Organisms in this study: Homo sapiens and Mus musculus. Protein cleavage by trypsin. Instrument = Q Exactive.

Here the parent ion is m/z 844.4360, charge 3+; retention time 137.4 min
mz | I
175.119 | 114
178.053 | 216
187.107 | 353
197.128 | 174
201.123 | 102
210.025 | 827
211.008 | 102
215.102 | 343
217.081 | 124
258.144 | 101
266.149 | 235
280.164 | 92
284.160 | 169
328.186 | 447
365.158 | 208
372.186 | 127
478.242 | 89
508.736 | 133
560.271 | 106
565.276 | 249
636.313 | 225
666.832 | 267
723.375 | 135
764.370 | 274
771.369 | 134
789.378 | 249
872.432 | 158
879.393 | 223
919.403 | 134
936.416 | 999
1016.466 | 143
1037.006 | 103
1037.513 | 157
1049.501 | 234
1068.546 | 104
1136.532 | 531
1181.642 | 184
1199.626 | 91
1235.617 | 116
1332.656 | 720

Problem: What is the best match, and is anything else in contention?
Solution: {"DVLMTQTPLSLPVSLGDQASISCR": "confident"}

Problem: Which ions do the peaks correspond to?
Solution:
- 936.42: y9
- 1332.66: y13
- 1136.53: y11
- 328.19: b3
- 187.11: a2
- 215.10: b2
- 764.37: y7
- 666.83: y13²⁺
- 565.28: y5
- 789.38: b7
- 266.15: int(PVS-H2O)
- 1049.50: y10
- 636.31: y6
- 879.39: y8
- 365.16: y3
- 197.13: int(PV)
- 284.16: int(PVS)
- 723.38: y14²⁺
- 771.37: b7-H2O
- 175.12: y1
- 560.27: b5
- 1068.55: b10-H2O
- 201.12: int(LS)
- 258.14: int(SLG)
- 1199.63: b11
- 478.24: y4

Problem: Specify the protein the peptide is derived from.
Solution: IgE L chain kappa (A0A0D5ZY64, Mus musculus), residues 20 to 43 (other genes whose proteins hold it: 9).

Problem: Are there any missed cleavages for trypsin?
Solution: No, none.

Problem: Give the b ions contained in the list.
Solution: b2, b3, b5, b7 and b11.